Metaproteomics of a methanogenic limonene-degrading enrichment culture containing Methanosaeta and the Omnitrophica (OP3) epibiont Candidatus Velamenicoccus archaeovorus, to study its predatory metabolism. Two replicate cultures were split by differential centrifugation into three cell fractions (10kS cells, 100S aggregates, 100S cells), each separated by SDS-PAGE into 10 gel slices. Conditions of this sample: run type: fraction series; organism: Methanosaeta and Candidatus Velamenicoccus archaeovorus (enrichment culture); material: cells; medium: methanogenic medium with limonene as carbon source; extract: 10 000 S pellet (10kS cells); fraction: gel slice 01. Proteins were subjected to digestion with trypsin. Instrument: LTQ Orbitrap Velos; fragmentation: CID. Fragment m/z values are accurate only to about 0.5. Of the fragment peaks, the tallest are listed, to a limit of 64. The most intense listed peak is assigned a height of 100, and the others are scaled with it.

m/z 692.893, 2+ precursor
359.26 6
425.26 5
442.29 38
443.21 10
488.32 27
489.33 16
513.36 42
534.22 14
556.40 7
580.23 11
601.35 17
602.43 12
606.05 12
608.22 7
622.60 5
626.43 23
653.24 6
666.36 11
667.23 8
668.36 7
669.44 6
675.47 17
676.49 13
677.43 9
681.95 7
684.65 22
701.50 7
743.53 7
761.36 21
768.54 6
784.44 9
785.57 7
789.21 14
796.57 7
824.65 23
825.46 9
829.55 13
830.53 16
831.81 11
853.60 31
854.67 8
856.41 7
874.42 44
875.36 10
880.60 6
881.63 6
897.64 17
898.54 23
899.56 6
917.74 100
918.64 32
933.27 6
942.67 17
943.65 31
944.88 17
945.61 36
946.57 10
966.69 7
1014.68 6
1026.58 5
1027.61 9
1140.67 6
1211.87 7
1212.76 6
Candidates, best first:
1. AVNSALEVLEIAR (90%)
Formula: C60H105N17O20
Theoretical neutral mass: 1383.7722 Da
Cleavages seen: 5 of 12
Precursor neutral mass: 1383.771 Da
Peaks accounted for: 359.26 = y3 | 425.26 = b5-H2O | 488.32 = y4 | 556.40 = b6 | 601.35 = y5 | 784.44 = b8 | 829.55 = y7 | 880.60 = b9-NH3 | 897.64 = b9 | 942.67 = y8 | 1026.58 = b10